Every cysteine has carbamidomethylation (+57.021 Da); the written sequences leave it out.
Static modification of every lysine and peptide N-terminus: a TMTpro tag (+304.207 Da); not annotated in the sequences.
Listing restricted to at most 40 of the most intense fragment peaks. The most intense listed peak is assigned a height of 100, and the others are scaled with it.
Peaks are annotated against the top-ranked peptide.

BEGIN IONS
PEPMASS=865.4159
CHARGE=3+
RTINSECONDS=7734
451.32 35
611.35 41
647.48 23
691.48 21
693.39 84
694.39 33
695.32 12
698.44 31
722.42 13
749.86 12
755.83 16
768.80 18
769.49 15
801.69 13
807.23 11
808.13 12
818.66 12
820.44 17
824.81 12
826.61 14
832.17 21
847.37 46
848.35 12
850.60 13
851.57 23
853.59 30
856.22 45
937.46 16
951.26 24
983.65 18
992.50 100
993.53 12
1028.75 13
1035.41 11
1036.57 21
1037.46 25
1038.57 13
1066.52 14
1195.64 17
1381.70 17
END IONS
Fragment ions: 451.32 is y1, 611.35 is y2, 698.44 is y3, 755.83 is b9^2 or y9-H2O^2, 826.61 is y4, 937.46 is b5 or y5-H2O, 983.65 is b13-H2O^2, 992.50 is b13^2, 1066.52 is b6, 1195.64 is b7, 1381.70 is b8
Peptide call: FEQEVEEWEEEQSCK (prob. 99%)
PTMs: only the fixed ones
Elemental formula: C100[13C]14H170N22[15N]4O40S
Monoisotopic mass: 2593.2139 Da
Intensity explained: 34%
Bonds covered: 7 of 14
Protein: Ubiquitin carboxyl-terminal hydrolase 28 (USP28, Q96RU2)
Residues: 688-702
Measured neutral mass: 2593.226 Da
Order taken from the database: F1-E6

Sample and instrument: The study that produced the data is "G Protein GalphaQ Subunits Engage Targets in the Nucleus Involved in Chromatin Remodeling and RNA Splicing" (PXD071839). Taxonomy: Homo sapiens. Biotin labeling (500 µM, 1 h), streptavidin pulldown, on-bead trypsin digestion, TMT10plex labeling, high-pH reversed-phase fractionation into 8 fractions; nano-LC C18 on Orbitrap Fusion with multinotch SPS-MS3; Proteome Discoverer 2.4. Conditions of this sample: strain: HEK293A; material: cells; extract: streptavidin pulldown of biotinylated proteins; multiplexed conditions: Galphaq(Q209L)-TurboID, Galphaq(wild type)-TurboID, TurboID-CaaX control. Proteolysis: trypsin. Note that the data were acquired on Orbitrap Fusion with CID fragmentation. Fragment tolerance: 0.5 m/z.